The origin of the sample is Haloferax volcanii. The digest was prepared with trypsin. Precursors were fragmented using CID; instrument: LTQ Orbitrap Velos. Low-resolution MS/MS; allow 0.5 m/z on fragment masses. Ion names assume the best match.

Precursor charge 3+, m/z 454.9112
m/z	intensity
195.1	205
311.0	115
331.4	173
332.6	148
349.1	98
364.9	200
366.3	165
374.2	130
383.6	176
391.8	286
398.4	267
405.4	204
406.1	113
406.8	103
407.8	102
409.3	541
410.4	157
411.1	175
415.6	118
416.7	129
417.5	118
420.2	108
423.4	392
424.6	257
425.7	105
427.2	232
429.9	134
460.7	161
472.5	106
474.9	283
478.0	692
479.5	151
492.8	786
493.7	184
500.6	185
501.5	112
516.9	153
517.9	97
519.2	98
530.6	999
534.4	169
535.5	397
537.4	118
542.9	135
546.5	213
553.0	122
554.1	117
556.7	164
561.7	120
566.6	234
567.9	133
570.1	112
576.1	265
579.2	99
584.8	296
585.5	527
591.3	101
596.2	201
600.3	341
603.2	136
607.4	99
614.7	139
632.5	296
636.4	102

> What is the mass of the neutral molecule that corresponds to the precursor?
1361.712 Da, the result of (m/z minus 1.00728) times 3.

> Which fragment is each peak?
478.0 = y9++, 409.3 = b4 or y8++, 535.5 = y10++, 632.5 = y6, 566.6 = b11++, 546.5 = b5, 195.1 = b2, 331.4 = y3, 366.3 = b7++, 516.9 = b10++

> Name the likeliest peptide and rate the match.
GHVDHGKSTLVGR, probability 0.98

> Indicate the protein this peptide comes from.
Elongation factor 1-alpha (tuf, A0A6C0USX6), residues 13 to 25 (not unique: other genes encoding it, 1).